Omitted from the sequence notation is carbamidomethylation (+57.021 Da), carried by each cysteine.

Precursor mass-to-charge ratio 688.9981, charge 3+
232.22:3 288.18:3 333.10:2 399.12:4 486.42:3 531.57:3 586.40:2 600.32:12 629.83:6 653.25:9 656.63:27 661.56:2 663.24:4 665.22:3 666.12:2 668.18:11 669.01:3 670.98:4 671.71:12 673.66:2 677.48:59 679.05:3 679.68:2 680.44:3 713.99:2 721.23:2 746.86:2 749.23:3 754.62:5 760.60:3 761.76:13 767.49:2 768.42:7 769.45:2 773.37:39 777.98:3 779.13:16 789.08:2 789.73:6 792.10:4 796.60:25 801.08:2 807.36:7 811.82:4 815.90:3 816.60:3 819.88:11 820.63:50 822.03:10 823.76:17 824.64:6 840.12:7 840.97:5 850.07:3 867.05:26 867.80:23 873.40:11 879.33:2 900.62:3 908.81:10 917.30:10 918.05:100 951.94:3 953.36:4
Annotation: no ion series assigned
Proposed sequence: unknown
Precursor neutral mass: 2063.972 Da

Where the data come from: The material is from Mus musculus. Recorded for this sample: strain: 4T1; material: extracellular vesicles; treatment: paclitaxel; time: 72 h; medium: EV-depleted medium with 5% FBS. Tandem mass spectra were obtained on LTQ Orbitrap Elite. Fragment m/z values are accurate only to about 0.5.